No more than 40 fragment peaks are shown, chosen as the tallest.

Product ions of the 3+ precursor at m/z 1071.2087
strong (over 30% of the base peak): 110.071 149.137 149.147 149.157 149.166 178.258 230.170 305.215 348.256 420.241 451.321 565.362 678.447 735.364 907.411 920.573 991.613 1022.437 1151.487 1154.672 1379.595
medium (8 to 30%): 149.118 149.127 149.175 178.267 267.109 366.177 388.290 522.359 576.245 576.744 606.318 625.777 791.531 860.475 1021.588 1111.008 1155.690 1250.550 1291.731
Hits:
1. (+304.21)-DWEGDDEVELAQVEHYAELLNK(+304.21) picked at isotope +1 (confidence 70%)
2. (+304.21)-DWEGDDEVELAQ(+0.98)VEHYAELLNK(+304.21) (confidence 20%)
Neutral mass: 3210.604 Da (M+1 peak)
Matched peaks (top candidate):
110.07	Imm-H
267.11	int EH
305.22	whole tag
366.18	int VEH
420.24	b1
451.32	y1
565.36	y2
606.32	b2
678.45	y3
735.36	b3
791.53	y4
907.41	b5
920.57	y5
991.61	y6
1022.44	b6
1151.49	b7
1154.67	y7
1250.55	b8
1291.73	y8
1379.60	b9

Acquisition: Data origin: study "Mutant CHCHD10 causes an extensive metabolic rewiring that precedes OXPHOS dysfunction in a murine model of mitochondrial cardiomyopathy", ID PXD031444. The sample material stems from Mus musculus. Sample details: material: heart. Peptides were generated by digestion with trypsin. Run on Orbitrap Fusion Lumos, fragmented with HCD.